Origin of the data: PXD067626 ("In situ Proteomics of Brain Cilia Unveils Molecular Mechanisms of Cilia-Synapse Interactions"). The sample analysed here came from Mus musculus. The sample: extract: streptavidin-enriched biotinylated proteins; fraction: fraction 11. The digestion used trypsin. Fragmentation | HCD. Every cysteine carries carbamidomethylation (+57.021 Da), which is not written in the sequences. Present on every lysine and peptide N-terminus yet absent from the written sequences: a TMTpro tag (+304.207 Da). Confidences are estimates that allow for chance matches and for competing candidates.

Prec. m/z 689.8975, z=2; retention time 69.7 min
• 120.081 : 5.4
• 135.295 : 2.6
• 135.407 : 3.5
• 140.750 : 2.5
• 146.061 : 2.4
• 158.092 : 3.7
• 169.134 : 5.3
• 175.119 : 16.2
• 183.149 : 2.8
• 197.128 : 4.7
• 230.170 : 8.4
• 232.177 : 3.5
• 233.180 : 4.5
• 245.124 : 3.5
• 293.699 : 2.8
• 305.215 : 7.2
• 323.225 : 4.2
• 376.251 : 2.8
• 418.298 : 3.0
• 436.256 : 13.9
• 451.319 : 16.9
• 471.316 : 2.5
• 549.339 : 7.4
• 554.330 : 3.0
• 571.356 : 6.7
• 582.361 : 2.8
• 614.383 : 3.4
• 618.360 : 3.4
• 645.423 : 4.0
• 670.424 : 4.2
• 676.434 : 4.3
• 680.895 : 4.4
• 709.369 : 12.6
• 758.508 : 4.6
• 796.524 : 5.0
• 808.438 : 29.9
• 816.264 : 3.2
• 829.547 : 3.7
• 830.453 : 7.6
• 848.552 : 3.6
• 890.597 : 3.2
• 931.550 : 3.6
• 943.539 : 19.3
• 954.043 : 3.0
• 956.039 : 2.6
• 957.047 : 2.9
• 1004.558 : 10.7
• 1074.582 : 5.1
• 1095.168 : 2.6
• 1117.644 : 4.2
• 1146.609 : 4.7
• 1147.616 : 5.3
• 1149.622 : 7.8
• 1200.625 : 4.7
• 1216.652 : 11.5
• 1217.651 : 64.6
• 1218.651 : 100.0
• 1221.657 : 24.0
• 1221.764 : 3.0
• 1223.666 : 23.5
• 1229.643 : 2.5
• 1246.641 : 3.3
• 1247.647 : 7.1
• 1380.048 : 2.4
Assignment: MLCVPVISR (99%)
Calculated mass: 1377.7797 Da
Explained intensity: 28%
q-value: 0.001
Precursor neutral mass: 1377.780 Da
Matched peaks: 158.092 y_1-NH3, 175.119 y_1, 245.124 y_2-NH3, 305.215 tag ion, 436.256 b_1, 549.339 b_2, 554.330 y_5-NH3, 571.356 y_5, 670.424 y_6, 680.895 parent-H2O²⁺, 709.369 b_3, 808.438 b_4, 830.453 y_7, 943.539 y_8, 1004.558 b_6, 1117.644 b_7